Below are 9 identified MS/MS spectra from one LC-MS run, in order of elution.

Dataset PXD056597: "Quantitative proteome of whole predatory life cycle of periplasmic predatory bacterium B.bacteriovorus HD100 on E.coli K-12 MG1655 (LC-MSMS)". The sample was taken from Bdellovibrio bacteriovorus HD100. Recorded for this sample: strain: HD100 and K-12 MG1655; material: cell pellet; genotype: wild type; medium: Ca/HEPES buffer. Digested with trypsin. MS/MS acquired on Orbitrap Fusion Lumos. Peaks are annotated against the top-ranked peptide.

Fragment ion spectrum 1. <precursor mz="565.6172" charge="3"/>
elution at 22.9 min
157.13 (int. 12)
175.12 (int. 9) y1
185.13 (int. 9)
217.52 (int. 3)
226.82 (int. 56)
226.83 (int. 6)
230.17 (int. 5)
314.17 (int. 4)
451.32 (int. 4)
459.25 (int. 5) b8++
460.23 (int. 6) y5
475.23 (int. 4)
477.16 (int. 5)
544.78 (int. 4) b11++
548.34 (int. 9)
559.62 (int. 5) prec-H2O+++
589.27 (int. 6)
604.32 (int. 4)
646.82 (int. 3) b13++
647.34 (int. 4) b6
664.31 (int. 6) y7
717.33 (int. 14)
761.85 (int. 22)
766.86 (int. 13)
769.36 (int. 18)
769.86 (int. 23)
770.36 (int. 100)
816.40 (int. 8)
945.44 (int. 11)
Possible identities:
1. [TMTpro]-GGGGGGNRGGGFGGGNR (high, 90%)
Modifications: a TMTpro tag on the N-terminus
Mass error: -1.2 ppm
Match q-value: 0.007

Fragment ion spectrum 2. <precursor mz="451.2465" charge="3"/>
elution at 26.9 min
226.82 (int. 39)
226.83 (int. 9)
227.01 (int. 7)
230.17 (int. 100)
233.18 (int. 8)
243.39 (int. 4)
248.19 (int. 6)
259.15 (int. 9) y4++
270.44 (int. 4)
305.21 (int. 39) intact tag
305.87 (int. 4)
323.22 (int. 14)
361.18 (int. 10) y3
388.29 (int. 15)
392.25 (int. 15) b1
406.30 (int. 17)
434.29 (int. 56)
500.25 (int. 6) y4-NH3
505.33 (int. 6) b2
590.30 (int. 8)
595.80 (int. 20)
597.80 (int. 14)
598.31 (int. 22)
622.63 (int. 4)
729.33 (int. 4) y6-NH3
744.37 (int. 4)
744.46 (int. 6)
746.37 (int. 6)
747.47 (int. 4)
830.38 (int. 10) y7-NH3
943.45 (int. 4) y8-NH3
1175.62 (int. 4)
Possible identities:
1. [TMTpro]-SLTNDRGER (high, 90%)
Modifications: a TMTpro tag on the N-terminus
Mass error: +0.0 ppm
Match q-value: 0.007

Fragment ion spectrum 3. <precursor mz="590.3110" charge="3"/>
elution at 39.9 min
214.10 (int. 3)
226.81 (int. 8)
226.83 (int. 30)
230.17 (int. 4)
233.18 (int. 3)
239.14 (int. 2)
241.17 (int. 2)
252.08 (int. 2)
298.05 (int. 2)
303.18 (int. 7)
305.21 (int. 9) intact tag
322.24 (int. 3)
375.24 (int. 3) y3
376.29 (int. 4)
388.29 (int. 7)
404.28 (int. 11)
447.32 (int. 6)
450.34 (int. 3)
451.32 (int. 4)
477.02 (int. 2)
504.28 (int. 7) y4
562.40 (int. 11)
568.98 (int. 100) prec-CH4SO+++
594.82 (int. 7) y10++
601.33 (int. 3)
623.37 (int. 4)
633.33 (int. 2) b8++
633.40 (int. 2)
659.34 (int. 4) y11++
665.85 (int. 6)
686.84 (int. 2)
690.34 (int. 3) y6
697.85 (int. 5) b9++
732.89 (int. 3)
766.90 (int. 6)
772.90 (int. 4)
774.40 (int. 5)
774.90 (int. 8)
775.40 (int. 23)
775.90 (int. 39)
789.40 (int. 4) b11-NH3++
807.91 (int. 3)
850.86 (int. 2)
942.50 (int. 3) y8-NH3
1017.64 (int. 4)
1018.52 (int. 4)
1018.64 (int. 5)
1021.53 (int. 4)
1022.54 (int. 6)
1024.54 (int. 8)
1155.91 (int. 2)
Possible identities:
1. [TMTpro]-M[Oxidation]ETQIRADEISR (high, 90%)
Modifications: a TMTpro tag on the N-terminus and oxidation on M1
Mass error: +0.1 ppm
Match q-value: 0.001

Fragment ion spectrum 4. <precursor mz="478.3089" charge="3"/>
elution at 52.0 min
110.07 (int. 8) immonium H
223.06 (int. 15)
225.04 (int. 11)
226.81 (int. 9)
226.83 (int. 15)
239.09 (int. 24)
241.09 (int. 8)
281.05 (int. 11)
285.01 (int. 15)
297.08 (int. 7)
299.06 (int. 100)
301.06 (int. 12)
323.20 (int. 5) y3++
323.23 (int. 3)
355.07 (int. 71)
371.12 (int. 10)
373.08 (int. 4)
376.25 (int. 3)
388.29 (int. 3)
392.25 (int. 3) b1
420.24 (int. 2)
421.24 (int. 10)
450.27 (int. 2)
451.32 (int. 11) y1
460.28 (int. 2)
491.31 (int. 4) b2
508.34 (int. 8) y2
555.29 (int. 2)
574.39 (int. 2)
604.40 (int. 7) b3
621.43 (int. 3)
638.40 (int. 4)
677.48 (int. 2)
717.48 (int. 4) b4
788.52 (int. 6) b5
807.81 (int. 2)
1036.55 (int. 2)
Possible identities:
1. [TMTpro]-SVLLAHGK[TMTpro] (high, 90%)
Modifications: a TMTpro tag on the N-terminus and a TMTpro tag on K8
Mass error: -0.7 ppm
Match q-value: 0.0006

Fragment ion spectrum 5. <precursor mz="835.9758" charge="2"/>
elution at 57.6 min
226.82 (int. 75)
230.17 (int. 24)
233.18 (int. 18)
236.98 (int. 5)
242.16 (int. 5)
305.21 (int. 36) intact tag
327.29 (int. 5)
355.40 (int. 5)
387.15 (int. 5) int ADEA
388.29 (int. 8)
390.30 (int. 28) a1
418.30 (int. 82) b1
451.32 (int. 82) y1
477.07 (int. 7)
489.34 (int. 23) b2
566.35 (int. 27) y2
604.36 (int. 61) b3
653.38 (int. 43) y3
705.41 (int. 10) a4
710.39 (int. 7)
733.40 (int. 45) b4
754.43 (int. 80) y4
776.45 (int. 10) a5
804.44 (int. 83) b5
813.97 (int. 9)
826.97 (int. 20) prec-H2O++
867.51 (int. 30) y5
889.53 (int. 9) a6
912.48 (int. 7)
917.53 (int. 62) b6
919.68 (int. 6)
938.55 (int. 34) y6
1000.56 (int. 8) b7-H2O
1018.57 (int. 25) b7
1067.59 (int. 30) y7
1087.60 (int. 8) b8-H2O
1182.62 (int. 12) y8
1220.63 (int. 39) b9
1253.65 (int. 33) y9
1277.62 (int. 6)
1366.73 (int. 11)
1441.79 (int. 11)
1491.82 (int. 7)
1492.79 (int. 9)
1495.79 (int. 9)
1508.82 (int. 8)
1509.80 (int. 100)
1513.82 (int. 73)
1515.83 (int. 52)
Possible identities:
1. [TMTpro]-IADEAITSDK[TMTpro] (very high, 99%)
Modifications: a TMTpro tag on the N-terminus and a TMTpro tag on K10
Mass error: -0.8 ppm
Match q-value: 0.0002

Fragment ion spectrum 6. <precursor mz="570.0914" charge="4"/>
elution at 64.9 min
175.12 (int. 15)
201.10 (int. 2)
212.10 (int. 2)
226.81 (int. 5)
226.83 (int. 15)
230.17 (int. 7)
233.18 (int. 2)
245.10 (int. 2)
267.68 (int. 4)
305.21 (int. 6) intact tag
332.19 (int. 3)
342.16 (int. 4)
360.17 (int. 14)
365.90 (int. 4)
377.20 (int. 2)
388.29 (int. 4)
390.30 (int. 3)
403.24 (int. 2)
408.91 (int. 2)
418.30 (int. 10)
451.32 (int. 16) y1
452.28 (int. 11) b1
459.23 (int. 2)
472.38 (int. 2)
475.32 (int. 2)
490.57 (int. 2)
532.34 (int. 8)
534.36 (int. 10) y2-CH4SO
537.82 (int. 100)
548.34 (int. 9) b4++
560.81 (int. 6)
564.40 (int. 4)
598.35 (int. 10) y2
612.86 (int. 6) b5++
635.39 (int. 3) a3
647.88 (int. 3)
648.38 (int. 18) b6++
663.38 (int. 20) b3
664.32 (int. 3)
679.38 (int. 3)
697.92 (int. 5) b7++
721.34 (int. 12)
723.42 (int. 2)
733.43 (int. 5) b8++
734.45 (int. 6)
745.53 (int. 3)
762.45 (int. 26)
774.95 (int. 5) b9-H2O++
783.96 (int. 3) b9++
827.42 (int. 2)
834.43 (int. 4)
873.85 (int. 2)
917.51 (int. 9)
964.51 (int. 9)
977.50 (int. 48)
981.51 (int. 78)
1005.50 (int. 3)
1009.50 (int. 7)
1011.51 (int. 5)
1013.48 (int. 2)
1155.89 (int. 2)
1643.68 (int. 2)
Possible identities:
1. [TMTpro]-FPNK[TMTpro]EAVATIM[Oxidation]K[TMTpro] (very high, 99%)
Modifications: a TMTpro tag on the N-terminus, a TMTpro tag on K4, oxidation on M11 and a TMTpro tag on K12
Mass error: -0.8 ppm
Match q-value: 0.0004
Probably mixed in: [TMTpro]-LGGM[Oxidation]VWR, charge 2, m/z 569.82; its peaks: y1 175.12, b2 475.32, b3 532.34, y5 664.32, b4 679.38, y6 721.34

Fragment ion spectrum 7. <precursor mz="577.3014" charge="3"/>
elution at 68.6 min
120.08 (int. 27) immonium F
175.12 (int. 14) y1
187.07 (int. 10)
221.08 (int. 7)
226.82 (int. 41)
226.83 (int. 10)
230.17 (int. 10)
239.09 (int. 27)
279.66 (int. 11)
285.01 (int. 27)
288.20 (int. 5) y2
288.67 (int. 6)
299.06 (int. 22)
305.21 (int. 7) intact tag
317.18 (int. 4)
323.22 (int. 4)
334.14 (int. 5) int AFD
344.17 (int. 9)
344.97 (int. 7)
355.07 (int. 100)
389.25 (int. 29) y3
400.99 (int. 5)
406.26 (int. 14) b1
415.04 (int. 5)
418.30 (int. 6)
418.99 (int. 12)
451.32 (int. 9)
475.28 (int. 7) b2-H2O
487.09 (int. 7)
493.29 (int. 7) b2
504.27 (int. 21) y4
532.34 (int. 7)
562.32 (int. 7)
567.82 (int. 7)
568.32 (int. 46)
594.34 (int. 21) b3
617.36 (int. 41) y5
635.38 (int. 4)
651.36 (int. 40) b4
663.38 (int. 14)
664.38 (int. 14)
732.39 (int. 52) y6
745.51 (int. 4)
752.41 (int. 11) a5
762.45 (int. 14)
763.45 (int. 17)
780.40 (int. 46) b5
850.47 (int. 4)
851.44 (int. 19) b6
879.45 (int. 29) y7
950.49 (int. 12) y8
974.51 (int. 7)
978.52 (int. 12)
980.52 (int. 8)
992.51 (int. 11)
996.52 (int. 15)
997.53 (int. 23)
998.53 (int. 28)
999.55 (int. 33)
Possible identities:
1. [TMTpro]-TSTGEAFDLDTLR (very high, 99%)
Modifications: a TMTpro tag on the N-terminus
Mass error: -1.8 ppm
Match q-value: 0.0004

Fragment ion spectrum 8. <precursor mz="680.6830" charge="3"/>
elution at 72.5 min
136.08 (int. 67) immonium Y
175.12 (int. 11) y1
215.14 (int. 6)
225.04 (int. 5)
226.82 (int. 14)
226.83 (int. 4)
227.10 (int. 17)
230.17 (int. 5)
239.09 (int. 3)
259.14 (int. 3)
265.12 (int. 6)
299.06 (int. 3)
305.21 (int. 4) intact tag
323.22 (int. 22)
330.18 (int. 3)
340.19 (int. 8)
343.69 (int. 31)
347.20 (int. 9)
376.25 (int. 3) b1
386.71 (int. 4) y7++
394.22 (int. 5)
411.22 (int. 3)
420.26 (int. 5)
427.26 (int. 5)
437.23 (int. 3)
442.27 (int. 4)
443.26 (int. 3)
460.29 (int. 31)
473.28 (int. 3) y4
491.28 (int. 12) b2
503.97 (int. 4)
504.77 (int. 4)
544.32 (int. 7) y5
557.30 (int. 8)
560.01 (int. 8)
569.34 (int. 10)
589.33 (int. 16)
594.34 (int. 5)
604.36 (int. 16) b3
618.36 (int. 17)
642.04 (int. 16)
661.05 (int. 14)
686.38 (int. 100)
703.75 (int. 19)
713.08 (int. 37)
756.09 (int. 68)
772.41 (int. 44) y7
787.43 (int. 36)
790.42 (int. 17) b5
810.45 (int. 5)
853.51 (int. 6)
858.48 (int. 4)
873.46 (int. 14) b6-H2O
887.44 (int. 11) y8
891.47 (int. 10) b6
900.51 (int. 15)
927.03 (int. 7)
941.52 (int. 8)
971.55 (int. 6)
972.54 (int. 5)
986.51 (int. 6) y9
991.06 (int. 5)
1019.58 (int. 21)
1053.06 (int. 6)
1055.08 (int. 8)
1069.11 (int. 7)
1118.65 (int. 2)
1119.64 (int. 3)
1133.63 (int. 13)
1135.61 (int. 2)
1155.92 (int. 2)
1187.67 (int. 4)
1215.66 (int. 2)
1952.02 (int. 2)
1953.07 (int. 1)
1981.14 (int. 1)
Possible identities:
1. [TMTpro]-ADLADTYVDPMAAQVR (very high, 99%)
Modifications: a TMTpro tag on the N-terminus
Mass error: -2.3 ppm
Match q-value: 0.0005

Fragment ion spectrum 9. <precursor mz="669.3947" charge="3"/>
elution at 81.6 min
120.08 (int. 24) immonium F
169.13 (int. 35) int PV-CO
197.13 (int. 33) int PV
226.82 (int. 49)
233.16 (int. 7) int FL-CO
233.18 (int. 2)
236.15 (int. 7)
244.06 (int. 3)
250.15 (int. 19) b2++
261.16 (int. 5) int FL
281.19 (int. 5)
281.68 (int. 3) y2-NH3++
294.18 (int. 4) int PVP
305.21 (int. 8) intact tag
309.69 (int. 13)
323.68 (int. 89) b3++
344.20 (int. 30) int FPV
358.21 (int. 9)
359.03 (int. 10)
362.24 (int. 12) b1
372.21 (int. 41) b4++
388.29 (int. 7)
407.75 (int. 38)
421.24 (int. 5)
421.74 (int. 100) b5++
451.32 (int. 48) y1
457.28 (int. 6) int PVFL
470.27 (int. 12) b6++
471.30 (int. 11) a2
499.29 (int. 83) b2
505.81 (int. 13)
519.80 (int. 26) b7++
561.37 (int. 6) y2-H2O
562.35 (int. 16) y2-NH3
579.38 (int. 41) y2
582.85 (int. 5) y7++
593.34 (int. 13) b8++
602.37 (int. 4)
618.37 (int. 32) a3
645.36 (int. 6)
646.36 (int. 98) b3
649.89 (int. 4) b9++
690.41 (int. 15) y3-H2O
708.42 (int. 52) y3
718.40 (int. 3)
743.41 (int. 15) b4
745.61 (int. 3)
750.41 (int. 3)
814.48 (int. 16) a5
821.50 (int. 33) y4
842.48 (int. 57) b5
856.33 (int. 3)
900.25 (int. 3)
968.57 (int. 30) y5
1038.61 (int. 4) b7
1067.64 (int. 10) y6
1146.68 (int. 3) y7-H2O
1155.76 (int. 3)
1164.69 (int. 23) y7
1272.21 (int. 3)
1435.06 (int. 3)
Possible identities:
1. [TMTpro]-GHFPVPVFLEQK[TMTpro] (very high, 99%)
Modifications: a TMTpro tag on the N-terminus and a TMTpro tag on K12
Mass error: -1.2 ppm
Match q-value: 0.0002